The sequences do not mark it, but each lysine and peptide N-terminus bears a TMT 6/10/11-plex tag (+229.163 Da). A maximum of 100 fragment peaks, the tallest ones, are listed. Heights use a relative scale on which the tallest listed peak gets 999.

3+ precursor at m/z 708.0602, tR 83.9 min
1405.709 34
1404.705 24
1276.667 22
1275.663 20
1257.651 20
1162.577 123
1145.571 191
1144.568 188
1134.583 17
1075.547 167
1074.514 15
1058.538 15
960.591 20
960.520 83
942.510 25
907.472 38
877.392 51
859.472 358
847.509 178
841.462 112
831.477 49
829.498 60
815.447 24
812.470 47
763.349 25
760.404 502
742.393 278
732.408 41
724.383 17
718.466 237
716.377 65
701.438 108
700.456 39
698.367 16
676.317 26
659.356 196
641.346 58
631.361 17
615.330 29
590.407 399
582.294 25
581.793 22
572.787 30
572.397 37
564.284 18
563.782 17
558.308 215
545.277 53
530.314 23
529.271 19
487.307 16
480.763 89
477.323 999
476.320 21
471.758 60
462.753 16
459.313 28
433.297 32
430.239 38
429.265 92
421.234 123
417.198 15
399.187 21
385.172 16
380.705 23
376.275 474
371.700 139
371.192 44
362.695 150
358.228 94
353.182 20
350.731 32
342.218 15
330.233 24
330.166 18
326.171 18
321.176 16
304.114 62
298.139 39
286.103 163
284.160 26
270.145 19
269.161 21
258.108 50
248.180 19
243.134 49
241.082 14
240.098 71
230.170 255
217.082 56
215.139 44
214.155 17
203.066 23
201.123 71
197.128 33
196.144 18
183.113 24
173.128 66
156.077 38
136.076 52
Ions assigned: 376.275 y1 | 477.323 y2 | 590.407 y3 | 718.466 y4 | 847.509 y5 | 960.591 y6 | 732.408 y11^2 | 358.228 b1 | 429.265 b2 | 558.308 b3 | 659.356 b4 | 760.404 b5 | 859.472 b6 | 960.520 b7 | 1075.547 b8 | 1162.577 b9 | 1275.663 b10 | 1404.705 b11 | 459.313 y2-18 | 572.397 y3-18 | 700.456 y4-18 | 701.438 y4-17 | 350.731 y4-18^2 | 829.498 y5-18 | 641.346 b4-18 | 742.393 b5-18 | 841.462 b6-18 | 942.510 b7-18 | 1144.568 b9-18 | 1257.651 b10-18 | 330.233 a1 | 530.314 a3 | 631.361 a4 | 831.477 a6 | 1134.583 a9 | 173.128 internal TV-28 | 183.113 internal TV-18 | 197.128 internal LT-18 | 201.123 internal TV | 203.066 internal DS | 215.139 internal LT | 217.082 internal TD | 240.098 internal EQ-18 | 243.134 internal LE | 258.108 internal EQ | 286.103 internal TDS-18 | 304.114 internal TDS | 330.166 internal SLE | 353.182 internal LEQ-18 | 371.192 internal LEQ | 417.198 internal TVTD | 230.170 intact tag | 1145.571 b9-18 isotope | 1276.667 b10 isotope | 1405.709 b11 isotope
Assignment: QAETTVTDSLEQLTK
Reliability: secure, 99%
Modified residues: only the fixed ones
Elemental formula: C85[13C]8H158N20[15N]2O33
Monoisotopic mass: 2121.1571 Da
Error: +0.8 ppm
Matched intensity: 80%
Protein: Microtubule-associated protein futsch (futsch, Q9W596)
Protein positions: 4308-4322
Taxon: Drosophila melanogaster

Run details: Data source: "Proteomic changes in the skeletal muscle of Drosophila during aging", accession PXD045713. The sample was sourced from Drosophila melanogaster. Sample details: run type: fraction series; strain: w1118; material: thorax (skeletal muscle), male; mixed conditions: age 1 week and 8 weeks; fraction: 10. Proteins were subjected to digestion with trypsin. Setup: Orbitrap Fusion, HCD.